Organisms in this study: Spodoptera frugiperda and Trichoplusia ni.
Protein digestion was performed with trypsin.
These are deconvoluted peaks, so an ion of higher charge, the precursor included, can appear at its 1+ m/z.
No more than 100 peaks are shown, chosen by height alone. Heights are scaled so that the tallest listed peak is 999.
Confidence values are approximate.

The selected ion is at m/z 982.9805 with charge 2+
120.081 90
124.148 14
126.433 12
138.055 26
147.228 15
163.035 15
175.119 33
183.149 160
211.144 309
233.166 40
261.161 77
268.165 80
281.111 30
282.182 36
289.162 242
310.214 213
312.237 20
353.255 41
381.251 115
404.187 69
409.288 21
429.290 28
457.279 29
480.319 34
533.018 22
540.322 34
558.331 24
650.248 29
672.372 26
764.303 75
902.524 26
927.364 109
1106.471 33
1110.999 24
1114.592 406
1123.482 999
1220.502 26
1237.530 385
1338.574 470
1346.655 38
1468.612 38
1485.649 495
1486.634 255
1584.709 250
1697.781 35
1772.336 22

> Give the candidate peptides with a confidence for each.
VAPLVFTNPVYNMDDNR - 0.99

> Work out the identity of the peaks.
120.081: imm. F
175.119: y1
183.149: internal PL-CO
211.144: internal PL
268.165: b3
282.182: internal APL
289.162: y2
310.214: internal PLV
353.255: a4
381.251: b4
404.187: y3
457.279: internal PLVF
480.319: b5
558.331: internal PLVFT
650.248: y5
672.372: internal PLVFTN
764.303: y6
927.364: y7
1106.471: y9-NH3
1123.482: y9
1220.502: y10-NH3
1237.530: y10
1338.574: y11
1468.612: y12-NH3
1485.649: y12
1584.709: y13
1697.781: y14

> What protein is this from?
SFRICE_019030 (SFRICE_019030, A0A2H1VR60, Spodoptera frugiperda), residues 1395 to 1411; the same sequence is also encoded elsewhere (other genes: 2).